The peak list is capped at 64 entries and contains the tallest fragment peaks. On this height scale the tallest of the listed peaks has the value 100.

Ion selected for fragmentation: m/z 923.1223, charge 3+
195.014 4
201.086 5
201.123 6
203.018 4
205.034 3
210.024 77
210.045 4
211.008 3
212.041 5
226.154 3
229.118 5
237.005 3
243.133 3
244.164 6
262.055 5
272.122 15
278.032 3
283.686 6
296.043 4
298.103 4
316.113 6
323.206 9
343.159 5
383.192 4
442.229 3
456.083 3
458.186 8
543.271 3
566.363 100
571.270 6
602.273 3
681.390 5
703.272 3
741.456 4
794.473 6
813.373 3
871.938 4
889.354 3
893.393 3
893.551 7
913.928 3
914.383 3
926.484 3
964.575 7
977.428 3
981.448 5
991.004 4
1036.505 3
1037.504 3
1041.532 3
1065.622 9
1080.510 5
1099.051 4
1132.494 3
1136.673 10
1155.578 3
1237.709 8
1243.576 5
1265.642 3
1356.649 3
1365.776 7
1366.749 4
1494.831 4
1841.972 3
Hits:
  AAEADLDTEEDLEQTATAVLDPPKPK (99%)
Modifications: none; Monoisotopic mass: 2766.3447 Da; Mass error: +0.1 ppm; Explained intensity: 58%; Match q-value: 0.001; Neutral mass: 2766.345 Da; Termini: one end was not made by the enzyme; Residues whose order the peaks leave open: A1-E3, E10-L12, P22-K24, P25-K26
Marked peaks:
| m/z | ion |
|---|---|
| 244.164 | y2 +PK |
| 566.363 | y5 +PPK |
| 283.686 | y5²⁺ |
| 681.390 | y6 +D |
| 794.473 | y7 +L |
| 893.551 | y8 +V |
| 964.575 | y9 +A |
| 1065.622 | y10 +T |
| 1136.673 | y11 +A |
| 1237.709 | y12 +T |
| 1365.776 | y13 +Q |
| 1494.831 | y14 +E |
| 926.484 | y17²⁺ +EDL |
| 991.004 | y18²⁺ +E |
| 1041.532 | y19²⁺ +T |
| 1099.051 | y20²⁺ +D |
| 1155.578 | y21²⁺ +L |
| 272.122 | b3 +AAE |
| 343.159 | b4 +A |
| 458.186 | b5 +D |
| 571.270 | b6 +L |
| 226.154 | y2-H2O |
| 543.271 | a6 |
| 201.086 | internal-AE |
| 201.123 | internal-DL-CO |
| 229.118 | internal-DL |
| 243.133 | internal-LE |
| 298.103 | internal-EAD-H2O |
| 316.113 | internal-EAD |
| 323.206 | internal-PPK |

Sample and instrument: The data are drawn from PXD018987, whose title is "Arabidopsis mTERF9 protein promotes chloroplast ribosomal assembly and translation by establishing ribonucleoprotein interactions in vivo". Organism of origin: Arabidopsis thaliana. The proteins had been digested by trypsin. MS used: Q Exactive.